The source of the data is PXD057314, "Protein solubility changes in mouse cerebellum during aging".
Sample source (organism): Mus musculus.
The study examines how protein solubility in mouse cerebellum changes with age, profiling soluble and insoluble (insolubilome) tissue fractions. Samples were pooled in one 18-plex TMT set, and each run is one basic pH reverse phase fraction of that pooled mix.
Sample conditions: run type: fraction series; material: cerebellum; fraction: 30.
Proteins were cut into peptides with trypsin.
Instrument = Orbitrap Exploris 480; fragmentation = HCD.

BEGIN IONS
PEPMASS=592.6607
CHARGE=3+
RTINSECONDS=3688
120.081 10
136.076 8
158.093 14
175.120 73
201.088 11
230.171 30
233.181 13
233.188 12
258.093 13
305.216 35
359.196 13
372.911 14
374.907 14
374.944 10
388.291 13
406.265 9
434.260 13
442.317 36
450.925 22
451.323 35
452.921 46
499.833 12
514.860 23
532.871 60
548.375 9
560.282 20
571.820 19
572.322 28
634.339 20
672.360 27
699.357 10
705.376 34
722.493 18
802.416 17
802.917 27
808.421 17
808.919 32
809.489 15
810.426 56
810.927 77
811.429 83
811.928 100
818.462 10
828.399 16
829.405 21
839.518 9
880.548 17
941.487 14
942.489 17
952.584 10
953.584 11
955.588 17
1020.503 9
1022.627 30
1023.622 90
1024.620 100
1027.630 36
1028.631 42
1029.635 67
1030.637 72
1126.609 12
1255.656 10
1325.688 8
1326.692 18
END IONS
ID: (tmtpro)-EAEALIERGQAER (high, 90%)
Modifications: a TMTpro tag on the N-terminus
Molecular formula: C68[13C]7H127N21[15N]2O26
Error: +5.9 ppm
Intensity explained: 17%
Bonds covered: 6 of 12
Protein: Vacuolar protein sorting-associated protein 52 homolog (Vps52, Q8C754)
Observed mass: 1774.960 Da
Order not shown by the fragments: A2-E3, I6-R8, G9-E12
Peaks accounted for:
  158.09 y1-NH3+
  175.12 y1+
  305.22 whole tag
  406.27 a1+
  434.26 b1+
  560.28 y5+
  571.82 y10++
  634.34 b3+
  699.36 y6-NH3+
  705.38 b4+
  818.46 b5+
  828.40 y7-NH3+
  941.49 y8-NH3+
  1325.69 y12-NH3+